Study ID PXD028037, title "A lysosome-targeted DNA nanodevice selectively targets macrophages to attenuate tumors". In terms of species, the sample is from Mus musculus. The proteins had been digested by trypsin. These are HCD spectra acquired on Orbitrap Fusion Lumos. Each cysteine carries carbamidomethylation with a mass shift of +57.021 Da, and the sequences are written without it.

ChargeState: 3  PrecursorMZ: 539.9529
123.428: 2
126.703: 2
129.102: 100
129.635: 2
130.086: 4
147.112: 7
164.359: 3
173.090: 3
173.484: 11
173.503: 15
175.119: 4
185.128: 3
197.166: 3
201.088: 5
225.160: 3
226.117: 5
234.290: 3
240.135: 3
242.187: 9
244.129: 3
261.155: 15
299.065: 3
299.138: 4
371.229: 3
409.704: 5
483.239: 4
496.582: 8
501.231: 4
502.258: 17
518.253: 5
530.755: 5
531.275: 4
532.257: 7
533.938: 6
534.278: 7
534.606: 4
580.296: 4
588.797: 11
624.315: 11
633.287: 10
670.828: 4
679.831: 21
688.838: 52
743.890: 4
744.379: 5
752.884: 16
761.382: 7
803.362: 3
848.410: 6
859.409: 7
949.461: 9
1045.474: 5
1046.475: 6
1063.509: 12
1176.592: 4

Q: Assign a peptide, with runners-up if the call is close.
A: LKEAINTSKDQENK - 0.99

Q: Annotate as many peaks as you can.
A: {"129.102": "y1-H2O", "130.086": "y1-NH3", "147.112": "y1", "173.090": "int. EA-CO", "185.128": "int. AI", "201.088": "int. EA", "225.160": "b2-NH3", "242.187": "b2", "244.129": "y2-NH3", "261.155": "y2", "371.229": "b3", "501.231": "y4-NH3", "502.258": "y13^3+", "518.253": "y4", "532.257": "y9^2+", "534.278": "p-NH3^3+", "588.797": "y10^2+", "624.315": "y11^2+", "633.287": "y5", "670.828": "b12-NH3^2+", "679.831": "y12-H2O^2+", "688.838": "y12^2+", "743.890": "y13-H2O^2+", "744.379": "y13-NH3^2+", "752.884": "y13^2+", "761.382": "y6", "848.410": "y7", "949.461": "y8", "1046.475": "y9-NH3", "1063.509": "y9", "1176.592": "y10"}